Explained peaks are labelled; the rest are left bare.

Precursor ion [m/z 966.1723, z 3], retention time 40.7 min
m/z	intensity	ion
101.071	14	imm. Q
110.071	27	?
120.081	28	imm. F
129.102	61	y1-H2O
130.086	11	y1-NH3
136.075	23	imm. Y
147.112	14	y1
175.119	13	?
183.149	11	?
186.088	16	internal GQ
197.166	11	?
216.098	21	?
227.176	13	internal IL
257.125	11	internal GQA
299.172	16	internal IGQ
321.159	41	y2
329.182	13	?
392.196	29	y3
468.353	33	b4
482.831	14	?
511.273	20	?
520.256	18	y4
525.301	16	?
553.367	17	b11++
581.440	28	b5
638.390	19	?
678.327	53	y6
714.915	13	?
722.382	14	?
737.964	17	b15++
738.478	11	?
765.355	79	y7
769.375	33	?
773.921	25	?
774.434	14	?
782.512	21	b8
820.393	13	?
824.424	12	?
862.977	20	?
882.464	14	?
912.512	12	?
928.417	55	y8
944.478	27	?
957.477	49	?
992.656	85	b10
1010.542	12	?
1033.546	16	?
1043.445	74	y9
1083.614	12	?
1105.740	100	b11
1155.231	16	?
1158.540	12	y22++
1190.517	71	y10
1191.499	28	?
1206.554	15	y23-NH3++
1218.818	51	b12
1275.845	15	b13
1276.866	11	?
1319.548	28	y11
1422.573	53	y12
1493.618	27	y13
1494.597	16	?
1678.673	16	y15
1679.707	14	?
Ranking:
#1 KILIIGSGPIIIGQACEFDYSGTQAC[Propionamide]K, highly likely
Modified residues: propionamide on C26
Molecular formula: C129H210N32O39S2
Theoretical neutral mass: 2895.4874 Da
Mass error: +2.6 ppm
Matched intensity: 68%
Bond coverage: 19 of 26
Residues the ladder does not order: K1-I4, G6-G8, P9-I10, G22-T23

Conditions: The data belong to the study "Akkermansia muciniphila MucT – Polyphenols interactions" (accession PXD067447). Derived from Akkermansia muciniphila ATCC BAA-835. Conditions of this sample: strain: MucT (ATCC BAA-835); material: cells; medium: basal medium; treatment: vehicle control; time: 12 h. Proteolytic enzyme: trypsin. Data were collected with HCD fragmentation on Orbitrap Exploris 480.